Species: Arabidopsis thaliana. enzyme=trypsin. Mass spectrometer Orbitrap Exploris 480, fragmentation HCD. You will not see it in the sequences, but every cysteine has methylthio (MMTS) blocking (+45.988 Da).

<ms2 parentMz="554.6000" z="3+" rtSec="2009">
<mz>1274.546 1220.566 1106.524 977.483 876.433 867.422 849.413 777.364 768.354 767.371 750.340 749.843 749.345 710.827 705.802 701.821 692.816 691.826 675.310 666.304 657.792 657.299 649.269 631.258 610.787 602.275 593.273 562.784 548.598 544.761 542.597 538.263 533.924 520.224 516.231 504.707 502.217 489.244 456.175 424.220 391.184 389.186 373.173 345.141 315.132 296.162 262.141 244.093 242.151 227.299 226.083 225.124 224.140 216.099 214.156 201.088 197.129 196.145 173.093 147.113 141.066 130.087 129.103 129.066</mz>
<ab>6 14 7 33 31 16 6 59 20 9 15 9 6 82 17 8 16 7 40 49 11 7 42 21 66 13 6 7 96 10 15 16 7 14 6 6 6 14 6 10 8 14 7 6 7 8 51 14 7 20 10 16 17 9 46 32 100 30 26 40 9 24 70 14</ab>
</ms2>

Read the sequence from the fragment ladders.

For precursor m/z 554.6000 and charge 3+: neutral mass 1660.778 Da.

y ladder from the C-terminus, baseline water + proton = 19.018:
y1 147.113: +128.095 = K
y2 262.141: +115.028 = D
y3 391.184: +129.043 = E
y4 520.224: +129.040 = E
y5 649.269: +129.045 = E
y6 777.364: +128.095 = K
y7 876.433: +99.069 = V
y8 977.483: +101.050 = T
y9 1106.524: +129.041 = E
y10 1220.566: +114.042 = N
Between the last y ion and the whole peptide (MH+): 441.22 = residues not identified by this step

These steps get as far as [441.22]NETVKEEEDK, leaving the gaps open.

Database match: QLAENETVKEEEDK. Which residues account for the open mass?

441.22 Da is QLAE, whose residues add up to 441.222.
Total: 1660.779 Da calculated, 1660.778 Da from the precursor.

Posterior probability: 99%
What each peak is: 147.113 [y1], 262.141 [y2], 391.184 [y3], 520.224 [y4], 649.269 [y5], 777.364 [y6], 389.186 [y6(2+)], 876.433 [y7], 977.483 [y8], 489.244 [y8(2+)], 1106.524 [y9], 1220.566 [y10], 610.787 [y10(2+)], 675.310 [y11(2+)], 710.827 [y12(2+)], 767.371 [y13(2+)], 242.151 [b2], 129.103 [y1-H2O], 130.087 [y1-NH3], 373.173 [y3-H2O], 502.217 [y4-H2O], 631.258 [y5-H2O], 544.761 [y9-H2O(2+)], 602.275 [y10-NH3(2+)], 666.304 [y11-H2O(2+)], 701.821 [y12-H2O(2+)], 224.140 [b2-H2O], 225.124 [b2-NH3], 296.162 [b3-NH3], 424.220 [b4-H2O], 538.263 [b5-H2O], 768.354 [b7-H2O], 867.422 [b8-H2O], 562.784 [b10-H2O(2+)], 691.826 [b12-H2O(2+)], 749.345 [b13-H2O(2+)], 214.156 [a2], 548.598 [p-H2O(3+)], 173.093 [internal-AE-CO], 201.088 [internal-AE], 216.099 [internal-EN-CO], 226.083 [internal-EN-H2O], 244.093 [internal-EN], 315.132 [internal-AEN], 345.141 [internal-NET], 516.231 [internal-KEEE], 749.843 [b13-H2O(2+)+i], 750.340 [b13-H2O(2+)+2i]